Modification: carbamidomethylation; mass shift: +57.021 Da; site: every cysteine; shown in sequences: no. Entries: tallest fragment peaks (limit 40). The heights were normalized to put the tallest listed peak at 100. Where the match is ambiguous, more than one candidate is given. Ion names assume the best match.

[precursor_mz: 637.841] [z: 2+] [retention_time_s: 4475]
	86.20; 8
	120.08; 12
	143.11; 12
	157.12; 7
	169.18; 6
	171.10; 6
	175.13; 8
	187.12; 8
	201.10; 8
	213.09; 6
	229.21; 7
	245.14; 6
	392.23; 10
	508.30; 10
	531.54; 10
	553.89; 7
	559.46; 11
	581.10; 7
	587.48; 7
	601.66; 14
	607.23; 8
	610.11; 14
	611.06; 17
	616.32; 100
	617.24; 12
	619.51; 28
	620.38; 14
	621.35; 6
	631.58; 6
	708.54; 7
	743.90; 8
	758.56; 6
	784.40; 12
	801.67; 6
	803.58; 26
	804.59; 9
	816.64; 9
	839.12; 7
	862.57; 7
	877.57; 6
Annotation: y7 803.58, immonium F 120.08, y7 isotope 804.59, y1 175.13, immonium L/I 86.20, y2-NH3 229.21
Peptide: VGEADPLLSFAR
Posterior probability: 0.90
Calculated mass: 1273.6667 Da; Share of listed intensity explained: 15%; Protein match: Transmembrane protein (TGME49_210820, A0A125YKS3); Species: Toxoplasma gondii; Residues the ladder does not order: V1-D5, P6-A11

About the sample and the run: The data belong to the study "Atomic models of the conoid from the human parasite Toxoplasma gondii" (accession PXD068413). The sample is from Toxoplasma gondii. The digest was prepared with trypsin. Instrument = Orbitrap Eclipse. Fragment m/z values are accurate only to about 0.5.